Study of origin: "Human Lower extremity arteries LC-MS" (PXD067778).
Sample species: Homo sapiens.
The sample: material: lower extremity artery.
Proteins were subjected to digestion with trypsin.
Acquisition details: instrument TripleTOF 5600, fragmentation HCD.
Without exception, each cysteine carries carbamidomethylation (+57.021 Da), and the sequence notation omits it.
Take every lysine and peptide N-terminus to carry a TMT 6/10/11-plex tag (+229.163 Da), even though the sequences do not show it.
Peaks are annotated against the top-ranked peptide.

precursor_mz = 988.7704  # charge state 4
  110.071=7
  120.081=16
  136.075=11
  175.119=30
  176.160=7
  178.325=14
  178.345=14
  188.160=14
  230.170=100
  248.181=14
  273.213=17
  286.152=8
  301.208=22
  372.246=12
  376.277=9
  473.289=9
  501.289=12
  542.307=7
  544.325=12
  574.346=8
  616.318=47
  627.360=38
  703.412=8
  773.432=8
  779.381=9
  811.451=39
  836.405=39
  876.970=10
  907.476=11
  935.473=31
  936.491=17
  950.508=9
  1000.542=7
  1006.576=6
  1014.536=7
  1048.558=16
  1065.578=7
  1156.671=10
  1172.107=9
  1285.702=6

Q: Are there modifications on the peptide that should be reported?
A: Yes. Modification entry: oxidation on M24.

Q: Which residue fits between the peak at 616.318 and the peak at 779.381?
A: Measured gap 163.063 versus residue mass 163.063: a match to tyrosine (Y).

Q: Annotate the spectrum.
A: 175.12 = y1+, 473.29 = y4+, 544.33 = y5+, 301.21 = b1+, 372.25 = b2+, 501.29 = b3+, 616.32 = b4+, 779.38 = b5+, 836.41 = b6+, 935.47 = b7+, 1048.56 = b8+, 703.41 = b9++, 811.45 = b11++, 876.97 = b12++, 950.51 = b13++, 1014.54 = b14++, 1172.11 = b17++, 286.15 = y2-NH3+, 627.36 = y6-CH4SO+, 1156.67 = y9-CH4SO+, 273.21 = a1+, 907.48 = a7+, 574.35 = int(KTD), 120.08 = immonium F, 136.08 = immonium Y, 230.17 = whole tag

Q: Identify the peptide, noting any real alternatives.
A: AAEDYGVIKTDMFQTVDLFEGKDM[Oxidation]AAVQR
Conf.: very strong